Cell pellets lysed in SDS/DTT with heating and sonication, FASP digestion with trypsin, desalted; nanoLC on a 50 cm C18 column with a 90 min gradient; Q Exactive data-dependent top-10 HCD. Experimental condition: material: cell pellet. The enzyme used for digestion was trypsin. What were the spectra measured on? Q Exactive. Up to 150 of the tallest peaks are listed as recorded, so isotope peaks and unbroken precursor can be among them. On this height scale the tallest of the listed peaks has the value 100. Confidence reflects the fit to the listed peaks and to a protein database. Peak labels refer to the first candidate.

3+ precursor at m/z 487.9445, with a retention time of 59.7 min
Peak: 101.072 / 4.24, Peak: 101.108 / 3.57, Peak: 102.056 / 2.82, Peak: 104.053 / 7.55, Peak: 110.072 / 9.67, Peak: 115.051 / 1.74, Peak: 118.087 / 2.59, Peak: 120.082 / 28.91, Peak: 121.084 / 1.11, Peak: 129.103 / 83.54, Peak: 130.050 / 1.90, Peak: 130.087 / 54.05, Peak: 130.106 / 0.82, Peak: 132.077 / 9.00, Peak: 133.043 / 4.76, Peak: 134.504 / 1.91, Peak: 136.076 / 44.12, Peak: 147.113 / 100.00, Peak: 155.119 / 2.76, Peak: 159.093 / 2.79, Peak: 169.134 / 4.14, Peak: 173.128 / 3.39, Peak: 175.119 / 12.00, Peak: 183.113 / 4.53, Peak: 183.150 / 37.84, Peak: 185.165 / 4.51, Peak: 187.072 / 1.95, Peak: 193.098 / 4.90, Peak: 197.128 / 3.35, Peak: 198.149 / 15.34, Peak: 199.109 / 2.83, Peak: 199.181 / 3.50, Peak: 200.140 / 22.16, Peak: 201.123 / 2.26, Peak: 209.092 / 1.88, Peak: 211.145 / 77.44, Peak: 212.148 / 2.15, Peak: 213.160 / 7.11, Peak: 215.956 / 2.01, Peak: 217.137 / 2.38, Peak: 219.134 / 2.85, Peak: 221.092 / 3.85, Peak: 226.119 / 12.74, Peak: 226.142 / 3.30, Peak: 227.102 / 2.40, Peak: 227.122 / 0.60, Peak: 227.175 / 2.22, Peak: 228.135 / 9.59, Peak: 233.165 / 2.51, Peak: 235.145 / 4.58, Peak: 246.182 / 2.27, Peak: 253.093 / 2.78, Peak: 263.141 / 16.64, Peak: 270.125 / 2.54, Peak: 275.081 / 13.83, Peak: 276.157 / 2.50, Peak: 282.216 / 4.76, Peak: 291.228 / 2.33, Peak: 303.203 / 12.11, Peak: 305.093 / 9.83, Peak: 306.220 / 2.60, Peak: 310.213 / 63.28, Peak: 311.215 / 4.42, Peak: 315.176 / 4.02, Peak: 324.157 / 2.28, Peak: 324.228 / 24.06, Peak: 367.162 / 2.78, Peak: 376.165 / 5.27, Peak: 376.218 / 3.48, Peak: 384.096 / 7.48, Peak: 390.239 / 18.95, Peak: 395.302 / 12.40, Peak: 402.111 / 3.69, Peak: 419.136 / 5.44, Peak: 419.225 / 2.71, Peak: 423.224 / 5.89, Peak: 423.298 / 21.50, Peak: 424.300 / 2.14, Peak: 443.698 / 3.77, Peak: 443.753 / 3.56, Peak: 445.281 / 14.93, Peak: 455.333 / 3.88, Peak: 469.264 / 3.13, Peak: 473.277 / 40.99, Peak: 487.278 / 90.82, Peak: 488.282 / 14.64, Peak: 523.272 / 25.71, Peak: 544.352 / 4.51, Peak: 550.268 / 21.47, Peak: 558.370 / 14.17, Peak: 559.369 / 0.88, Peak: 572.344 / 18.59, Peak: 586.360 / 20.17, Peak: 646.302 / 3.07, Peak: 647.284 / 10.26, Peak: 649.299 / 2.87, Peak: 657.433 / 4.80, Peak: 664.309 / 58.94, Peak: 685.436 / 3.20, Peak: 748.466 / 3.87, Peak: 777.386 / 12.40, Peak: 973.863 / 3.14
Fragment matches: y1 147.113; y2 246.182; y3 303.203; y4 390.239; y5 550.268; y6 664.309; y7 777.386; b2 211.145; b3 324.228; b4 423.298; b5 586.360; b6 685.436; y1-H2O 129.103; y1-NH3 130.087; y6-H2O 646.302; y6-NH3 647.284; b3-H2O 306.220; a2 183.150; a4 395.302; a5 558.370; a6 657.433; int(LV-CO) 185.165; int(LN-CO) 200.140; int(LV) 213.160; int(LN) 228.135; int(VY-CO) 235.145; int(VY) 263.141; int(NC(cam)) 275.081; int(C(cam)SG) 305.093; int(PLV) 310.213; int(NC(cam)SG) 419.136; int(PLVY) 473.277; int(PLVYV) 572.344; immonium K 101.108; immonium C(cam) 133.043; immonium Y 136.076; y1-H2O 13C 130.106; b2 13C 212.148; int(PLV) 13C 311.215; b4 13C 424.300; a5 13C 559.369
Possible peptides:
  IPLVYVLNC(cam)SGVK: very strong, 99%
Molecular formula: C67H112N16O18S
Calculated monoisotopic mass: 1460.8061 Da
Explained intensity: 69%
Backbone bonds with an ion: 11 of 12
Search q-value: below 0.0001